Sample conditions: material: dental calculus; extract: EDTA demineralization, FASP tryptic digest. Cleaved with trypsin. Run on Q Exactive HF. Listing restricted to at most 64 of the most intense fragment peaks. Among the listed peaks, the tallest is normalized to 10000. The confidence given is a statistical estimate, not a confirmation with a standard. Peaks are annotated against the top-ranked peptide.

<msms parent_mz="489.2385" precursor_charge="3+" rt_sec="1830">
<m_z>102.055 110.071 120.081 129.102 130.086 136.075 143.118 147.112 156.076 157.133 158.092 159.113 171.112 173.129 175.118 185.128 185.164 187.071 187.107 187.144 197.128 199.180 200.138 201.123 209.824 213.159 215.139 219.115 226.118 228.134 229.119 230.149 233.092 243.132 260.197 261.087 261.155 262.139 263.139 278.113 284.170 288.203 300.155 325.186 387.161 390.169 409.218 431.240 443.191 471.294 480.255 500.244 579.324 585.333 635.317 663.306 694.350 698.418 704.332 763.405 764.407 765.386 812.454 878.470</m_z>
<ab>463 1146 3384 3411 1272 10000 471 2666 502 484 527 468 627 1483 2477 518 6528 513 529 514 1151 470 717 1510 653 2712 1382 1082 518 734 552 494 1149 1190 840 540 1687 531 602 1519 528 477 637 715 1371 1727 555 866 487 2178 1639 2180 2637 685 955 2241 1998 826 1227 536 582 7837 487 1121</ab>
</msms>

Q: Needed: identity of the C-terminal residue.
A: Lysine, written K.

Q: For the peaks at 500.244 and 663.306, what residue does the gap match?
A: Between the peaks lies a gap of 163.062, matching tyrosine (Y), for which the residue mass is 163.063.

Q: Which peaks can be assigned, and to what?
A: 147.11 is y1, 284.17 is y2, 431.24 is y3, 704.33 is y6, 387.16 is b3, 500.24 is b4, 663.31 is b5, 129.10 is y1-H2O, 130.09 is y1-NH3, 110.07 is immonium H, 120.08 is immonium F, 136.08 is immonium Y

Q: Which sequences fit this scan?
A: RDDLYVSDAFHK
Reliability: high